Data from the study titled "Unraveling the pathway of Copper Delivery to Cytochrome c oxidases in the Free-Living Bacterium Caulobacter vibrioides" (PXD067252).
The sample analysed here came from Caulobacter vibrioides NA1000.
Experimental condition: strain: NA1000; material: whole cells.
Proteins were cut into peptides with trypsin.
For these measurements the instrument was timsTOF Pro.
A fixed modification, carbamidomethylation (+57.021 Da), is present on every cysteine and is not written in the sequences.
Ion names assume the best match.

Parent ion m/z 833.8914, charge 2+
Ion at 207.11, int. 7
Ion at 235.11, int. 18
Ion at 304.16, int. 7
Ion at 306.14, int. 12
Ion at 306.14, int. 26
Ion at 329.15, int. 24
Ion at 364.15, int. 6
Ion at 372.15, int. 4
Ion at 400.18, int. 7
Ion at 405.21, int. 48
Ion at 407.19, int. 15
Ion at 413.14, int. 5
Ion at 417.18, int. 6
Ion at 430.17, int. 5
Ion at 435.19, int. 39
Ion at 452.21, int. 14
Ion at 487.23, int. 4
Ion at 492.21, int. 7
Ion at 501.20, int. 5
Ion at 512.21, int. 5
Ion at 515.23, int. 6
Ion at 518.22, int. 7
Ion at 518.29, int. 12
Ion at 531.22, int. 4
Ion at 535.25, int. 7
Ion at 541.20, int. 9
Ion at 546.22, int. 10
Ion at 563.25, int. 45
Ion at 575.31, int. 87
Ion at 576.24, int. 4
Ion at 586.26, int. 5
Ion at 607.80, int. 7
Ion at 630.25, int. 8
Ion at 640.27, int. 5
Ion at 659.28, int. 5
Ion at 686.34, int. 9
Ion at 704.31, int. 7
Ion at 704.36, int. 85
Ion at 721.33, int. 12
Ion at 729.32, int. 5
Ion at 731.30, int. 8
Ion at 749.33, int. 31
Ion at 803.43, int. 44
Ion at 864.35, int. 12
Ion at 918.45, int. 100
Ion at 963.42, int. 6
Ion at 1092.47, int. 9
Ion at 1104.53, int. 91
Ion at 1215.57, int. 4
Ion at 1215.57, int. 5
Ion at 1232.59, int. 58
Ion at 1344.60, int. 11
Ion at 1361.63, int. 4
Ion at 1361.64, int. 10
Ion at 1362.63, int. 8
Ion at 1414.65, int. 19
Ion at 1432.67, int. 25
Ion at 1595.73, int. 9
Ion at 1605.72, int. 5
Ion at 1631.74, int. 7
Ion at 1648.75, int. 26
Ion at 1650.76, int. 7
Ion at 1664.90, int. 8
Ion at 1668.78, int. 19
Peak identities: 207.11 a2, 235.11 b2, 304.16 y2, 306.14 b3, 329.15 int(AEQ), 364.15 int(YAE), 405.21 y3, 407.19 a4, 417.18 b4-H2O, 430.17 int(QWD), 435.19 b4, 492.21 int(YAEQ), 515.23 int(AEQW), 518.29 y4, 535.25 a5, 546.22 b5-NH3, 563.25 b5, 575.31 y5, 607.80 y10-H2O++, 686.34 y6-H2O, 704.36 y6, 721.33 a6, 749.33 b6, 803.43 y7, 864.35 b7, 918.45 y8, 963.42 b8, 1092.47 b9, 1104.53 y9, 1215.57 y10-NH3, 1232.59 y10, 1344.60 y11-NH3, 1361.63 y11, 1414.65 y12-H2O, 1432.67 y12, 1595.73 y13
Best hit: AYAEQWDVEGLTER 99%
Modifications: none | Error: +2.9 ppm | Bond coverage: 12 of 13 | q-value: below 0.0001 | Species: Caulobacter vibrioides | Observed mass: 1665.768 Da | Residues whose order the peaks leave open: E13-R14